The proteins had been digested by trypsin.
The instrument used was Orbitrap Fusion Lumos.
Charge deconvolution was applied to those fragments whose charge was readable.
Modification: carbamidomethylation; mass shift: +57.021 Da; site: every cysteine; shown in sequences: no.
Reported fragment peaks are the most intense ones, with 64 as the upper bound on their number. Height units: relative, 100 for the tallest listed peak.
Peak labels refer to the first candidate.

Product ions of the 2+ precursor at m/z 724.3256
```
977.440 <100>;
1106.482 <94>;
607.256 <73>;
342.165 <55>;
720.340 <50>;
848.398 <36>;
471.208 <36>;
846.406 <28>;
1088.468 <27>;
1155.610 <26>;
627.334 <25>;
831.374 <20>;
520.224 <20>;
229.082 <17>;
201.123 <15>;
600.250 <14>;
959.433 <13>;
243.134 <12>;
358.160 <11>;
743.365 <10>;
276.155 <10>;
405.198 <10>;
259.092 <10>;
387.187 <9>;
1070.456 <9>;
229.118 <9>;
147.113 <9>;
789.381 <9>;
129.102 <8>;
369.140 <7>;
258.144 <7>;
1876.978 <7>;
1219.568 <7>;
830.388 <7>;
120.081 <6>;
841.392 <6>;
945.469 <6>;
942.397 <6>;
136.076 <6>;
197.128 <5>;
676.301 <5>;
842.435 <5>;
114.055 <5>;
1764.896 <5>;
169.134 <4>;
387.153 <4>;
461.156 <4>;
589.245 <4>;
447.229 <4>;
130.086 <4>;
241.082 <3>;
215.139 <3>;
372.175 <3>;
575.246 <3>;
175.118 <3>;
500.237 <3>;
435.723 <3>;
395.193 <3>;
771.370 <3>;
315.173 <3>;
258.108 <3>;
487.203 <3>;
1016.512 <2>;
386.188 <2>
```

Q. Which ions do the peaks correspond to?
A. y1 147.113; y2 276.155; y3 405.198; y4 520.224; y5 607.256; y6 720.340; y7 848.398; y8 977.440; y9 1106.482; y10 1219.568; b1 114.055; b2 229.082; b3 342.165; b4 471.208; b5 600.250; b7 841.392; y1-H2O 129.102; y1-NH3 130.086; y2-H2O 258.144; y3-H2O 387.187; y5-H2O 589.245; y7-H2O 830.388; y7-NH3 831.374; y8-H2O 959.433; y9-H2O 1088.468; LS internal 201.123; LE-CO internal 215.139; DL internal 229.118; EE-H2O internal 241.082; LE internal 243.134; EQ internal 258.108; EE internal 259.092; DLE internal 358.160; EEQ-H2O internal 369.140; LEE internal 372.175; EEQ internal 387.153; DLEE internal 487.203; LEEQ internal 500.237

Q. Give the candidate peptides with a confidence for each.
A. (+42.01)-ADLEEQLSDEEK
Probability correct: 0.99

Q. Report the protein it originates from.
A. F-actin-capping protein subunit alpha-2 (CAPZA2, P47755), residues 2 to 13.

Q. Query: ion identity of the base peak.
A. mz=977.440; ion=y8; description=the last 8 residues (EQLSDEEK), charge 1+